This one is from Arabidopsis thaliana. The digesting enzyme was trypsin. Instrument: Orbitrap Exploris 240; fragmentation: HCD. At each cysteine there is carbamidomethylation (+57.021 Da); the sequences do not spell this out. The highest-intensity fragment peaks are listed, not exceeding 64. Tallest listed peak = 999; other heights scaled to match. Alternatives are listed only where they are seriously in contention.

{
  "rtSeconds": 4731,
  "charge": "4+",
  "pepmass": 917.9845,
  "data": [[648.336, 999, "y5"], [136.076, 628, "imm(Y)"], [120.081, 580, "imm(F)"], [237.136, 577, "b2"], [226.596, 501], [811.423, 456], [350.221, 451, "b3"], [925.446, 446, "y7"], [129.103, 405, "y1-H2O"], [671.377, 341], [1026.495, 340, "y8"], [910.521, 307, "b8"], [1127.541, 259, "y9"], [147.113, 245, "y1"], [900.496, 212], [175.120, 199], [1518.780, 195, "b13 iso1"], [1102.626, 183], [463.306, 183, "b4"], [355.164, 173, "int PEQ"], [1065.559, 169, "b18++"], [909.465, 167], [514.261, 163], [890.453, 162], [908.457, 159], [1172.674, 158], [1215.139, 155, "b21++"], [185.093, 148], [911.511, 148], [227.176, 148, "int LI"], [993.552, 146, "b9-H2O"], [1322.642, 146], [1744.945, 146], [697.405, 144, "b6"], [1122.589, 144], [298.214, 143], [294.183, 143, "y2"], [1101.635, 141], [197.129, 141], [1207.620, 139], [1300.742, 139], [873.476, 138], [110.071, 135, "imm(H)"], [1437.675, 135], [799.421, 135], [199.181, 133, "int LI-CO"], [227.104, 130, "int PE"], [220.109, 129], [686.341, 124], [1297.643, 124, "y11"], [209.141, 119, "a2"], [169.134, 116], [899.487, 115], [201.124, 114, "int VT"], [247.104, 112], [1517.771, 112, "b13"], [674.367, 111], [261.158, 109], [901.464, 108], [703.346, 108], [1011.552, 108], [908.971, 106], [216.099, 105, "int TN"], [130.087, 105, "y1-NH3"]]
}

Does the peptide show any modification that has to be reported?
No.

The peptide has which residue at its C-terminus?
Lysine, symbol K.

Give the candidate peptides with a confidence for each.
VHLIYANVTYDDILLKEELEGLTTNYPEQFK
Estimated confidence: 0.99
Other possibilities: none found

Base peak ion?
m/z 648.336 = y5; the last 5 residues (PEQFK), charge 1+.

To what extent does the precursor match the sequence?
Error in ppm: +11.6 (calculated m/z 917.9738).

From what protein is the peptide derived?
NADH--cytochrome b5 reductase 1 (CBR1, Q9ZNT1), residues 185 to 215.

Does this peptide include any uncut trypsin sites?
n = 1; after K16.